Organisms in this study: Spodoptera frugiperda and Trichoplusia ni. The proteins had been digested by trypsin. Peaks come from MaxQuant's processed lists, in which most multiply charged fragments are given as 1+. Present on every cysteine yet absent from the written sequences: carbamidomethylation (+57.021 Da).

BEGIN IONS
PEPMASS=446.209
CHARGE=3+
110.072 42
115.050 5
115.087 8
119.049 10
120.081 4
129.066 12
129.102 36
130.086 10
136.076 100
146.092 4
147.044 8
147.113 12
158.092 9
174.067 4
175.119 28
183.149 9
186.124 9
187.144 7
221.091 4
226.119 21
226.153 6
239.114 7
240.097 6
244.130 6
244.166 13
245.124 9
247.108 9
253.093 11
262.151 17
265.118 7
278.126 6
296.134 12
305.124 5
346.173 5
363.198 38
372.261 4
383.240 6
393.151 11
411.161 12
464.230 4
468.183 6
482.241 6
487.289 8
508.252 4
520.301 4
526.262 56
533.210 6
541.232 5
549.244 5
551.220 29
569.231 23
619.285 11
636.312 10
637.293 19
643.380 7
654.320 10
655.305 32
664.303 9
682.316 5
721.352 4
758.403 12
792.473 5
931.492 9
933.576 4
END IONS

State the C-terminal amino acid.
R = arginine.

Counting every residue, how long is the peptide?
The peptide is 12 residues long.

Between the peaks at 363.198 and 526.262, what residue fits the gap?
Gap 163.064: tyrosine (Y), residue mass 163.063.

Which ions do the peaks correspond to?
175.119: y1 +R
262.151: y2 +S
363.198: y3 +T
526.262: y4 +Y
655.305: y5 +E
296.134: b3 +SAH
411.161: b4 +N[Deamidated]
468.183: b5 +G
569.231: b6 +T
682.316: b7 +I
158.092: y1-NH3
245.124: y2-NH3
346.173: y3-NH3
508.252: y4-H2O
637.293: y5-H2O
278.126: b3-H2O
393.151: b4-H2O
551.220: b6-H2O
664.303: b7-H2O
541.232: a6
654.320: a7
247.108: int(YT-H2O)
253.093: int(HN[Deamidated])
265.118: int(YT)
110.072: immonium H
136.076: immonium Y

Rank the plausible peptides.
SAHN[Deamidated]GTIEYTSR 0.98

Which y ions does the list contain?
y1, y2, y3, y4 and y5.

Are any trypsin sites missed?
No site was missed.